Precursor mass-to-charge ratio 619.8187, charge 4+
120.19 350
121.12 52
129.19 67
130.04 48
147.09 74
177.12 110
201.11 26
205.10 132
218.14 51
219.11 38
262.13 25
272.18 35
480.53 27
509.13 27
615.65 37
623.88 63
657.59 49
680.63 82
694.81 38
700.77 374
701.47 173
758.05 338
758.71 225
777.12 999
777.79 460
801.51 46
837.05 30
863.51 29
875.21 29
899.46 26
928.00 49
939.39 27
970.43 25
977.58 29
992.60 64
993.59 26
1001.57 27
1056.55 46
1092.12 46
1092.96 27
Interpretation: FGGNEK(+43.01)QALELPRELFEEQAK (more likely than not)
Assignments: immonium F at 120.19, y1-H2O at 129.19, y1 at 147.09, a2 at 177.12, y2-NH3 at 201.11, b2 at 205.10, y2 at 218.14, b3 at 262.13, y10^2 at 623.88, y11^2 at 680.63, y17^3 at 701.47, y19^3 at 758.05, y20^3 at 777.12, b20^3 at 777.79, y13^2 at 801.51, y14^2 at 837.05, b15^2 at 863.51, b8 at 875.21, b16-H2O^2 at 928.00, b9-H2O at 970.43, y16-H2O^2 at 977.58, b17-H2O^2 at 992.60, b17^2 at 1001.57

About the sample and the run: The proteins had been digested by trypsin. Which instrument and fragmentation? Orbitrap Fusion and HCD. Fragment m/z values are accurate only to about 0.5.